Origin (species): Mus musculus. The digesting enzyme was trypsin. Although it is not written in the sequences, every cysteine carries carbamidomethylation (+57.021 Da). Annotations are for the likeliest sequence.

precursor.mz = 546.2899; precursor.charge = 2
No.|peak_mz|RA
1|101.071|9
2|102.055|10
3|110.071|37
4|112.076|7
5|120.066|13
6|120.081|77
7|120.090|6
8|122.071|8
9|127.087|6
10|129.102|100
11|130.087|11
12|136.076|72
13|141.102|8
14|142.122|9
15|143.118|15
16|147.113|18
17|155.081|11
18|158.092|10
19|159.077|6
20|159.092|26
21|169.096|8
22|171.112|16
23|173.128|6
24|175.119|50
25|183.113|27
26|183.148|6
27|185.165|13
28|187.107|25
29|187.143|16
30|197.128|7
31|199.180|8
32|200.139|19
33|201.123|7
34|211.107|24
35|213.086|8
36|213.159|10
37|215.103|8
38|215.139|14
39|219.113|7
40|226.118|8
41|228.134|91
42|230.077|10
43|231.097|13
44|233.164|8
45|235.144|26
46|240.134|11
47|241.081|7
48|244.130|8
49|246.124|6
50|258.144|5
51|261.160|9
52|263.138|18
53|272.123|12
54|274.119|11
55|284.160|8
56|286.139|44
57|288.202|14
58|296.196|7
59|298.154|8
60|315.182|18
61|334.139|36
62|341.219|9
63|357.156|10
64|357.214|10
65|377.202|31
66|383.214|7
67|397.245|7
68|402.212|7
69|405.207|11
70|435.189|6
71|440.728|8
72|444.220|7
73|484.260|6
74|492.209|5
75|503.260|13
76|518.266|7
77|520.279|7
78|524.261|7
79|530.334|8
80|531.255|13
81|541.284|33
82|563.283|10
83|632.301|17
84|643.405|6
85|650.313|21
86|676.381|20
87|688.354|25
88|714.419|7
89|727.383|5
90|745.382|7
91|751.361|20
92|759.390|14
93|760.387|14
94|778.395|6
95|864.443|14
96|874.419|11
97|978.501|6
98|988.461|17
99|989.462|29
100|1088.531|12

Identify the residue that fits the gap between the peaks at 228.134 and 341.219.
With a residue mass of 113.084, leucine or isoleucine (L/I) matches the gap of 113.085.

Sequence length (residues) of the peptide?
Residue count: 9.

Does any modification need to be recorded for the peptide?
No, there is none to report.

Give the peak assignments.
[(120.066, "y1 +T"), (377.202, "y3 +KE"), (563.283, "y4 +W"), (650.313, "y5 +S"), (751.361, "y6 +T"), (864.443, "y7 +L"), (228.134, "b2 +LN"), (341.219, "b3 +L"), (102.055, "y1-H2O"), (231.097, "y2-H2O"), (632.301, "y5-H2O"), (211.107, "b2-NH3"), (200.139, "a2"), (402.212, "internal SWK"), (444.220, "internal WKE"), (503.260, "internal TSWK"), (531.255, "internal SWKE"), (159.092, "W immonium")]

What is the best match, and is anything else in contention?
{"LNLTSWKET": 0.99}
Likely also present: LGDVYVNDAFGTAHR/3 at m/z 545.60, with b2 171.112, y1 175.119, b3 286.139, y3 383.214, y4 484.260, y5 541.284, y6 688.354, y7 759.390, y8 874.419, y9 988.461